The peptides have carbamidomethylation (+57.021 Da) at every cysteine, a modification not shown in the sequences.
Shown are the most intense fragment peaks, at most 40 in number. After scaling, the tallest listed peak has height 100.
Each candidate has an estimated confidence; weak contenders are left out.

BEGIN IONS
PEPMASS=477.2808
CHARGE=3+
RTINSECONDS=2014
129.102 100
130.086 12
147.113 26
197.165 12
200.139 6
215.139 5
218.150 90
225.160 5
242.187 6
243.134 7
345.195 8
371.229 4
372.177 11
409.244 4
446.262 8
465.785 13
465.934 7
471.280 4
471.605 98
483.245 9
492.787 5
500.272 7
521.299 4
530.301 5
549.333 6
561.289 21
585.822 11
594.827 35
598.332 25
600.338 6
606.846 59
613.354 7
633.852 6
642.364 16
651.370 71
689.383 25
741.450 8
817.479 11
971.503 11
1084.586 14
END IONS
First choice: KLEEIKKDLDAK
Est. probability: 0.99
Modified residues: none
Calculated mass: 1428.8188 Da
Precursor mass error: +1.2 ppm
Intensity explained: 94%
Bonds covered: 11 of 11
Protein: Short transmembrane mitochondrial protein 1 (STMP1, E0CX11)
Neutral mass: 1428.821 Da
Ion assignments: 147.113 [y1], 218.150 [y2], 446.262 [y4], 561.289 [y5], 689.383 [y6], 345.195 [y6(2+)], 817.479 [y7], 409.244 [y7(2+)], 465.785 [y8(2+)], 530.301 [y9(2+)], 594.827 [y10(2+)], 651.370 [y11(2+)], 242.187 [b2], 371.229 [b3], 500.272 [b4], 613.354 [b5], 741.450 [b6], 492.787 [b8(2+)], 549.333 [b9(2+)], 606.846 [b10(2+)], 642.364 [b11(2+)], 129.102 [y1-18], 130.086 [y1-17], 200.139 [y2-18], 521.299 [y9-18(2+)], 585.822 [y10-18(2+)], 225.160 [b2-17], 483.245 [b4-17], 598.332 [b10-17(2+)], 633.852 [b11-17(2+)], 471.280 [parent-18(3+)], 471.605 [parent-17(3+)], 215.139 [internal LE-28], 243.134 [internal LE], 372.177 [internal LEE]

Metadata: The sample material stems from Homo sapiens. The peptides result from digestion with trypsin. Acquired with HCD fragmentation.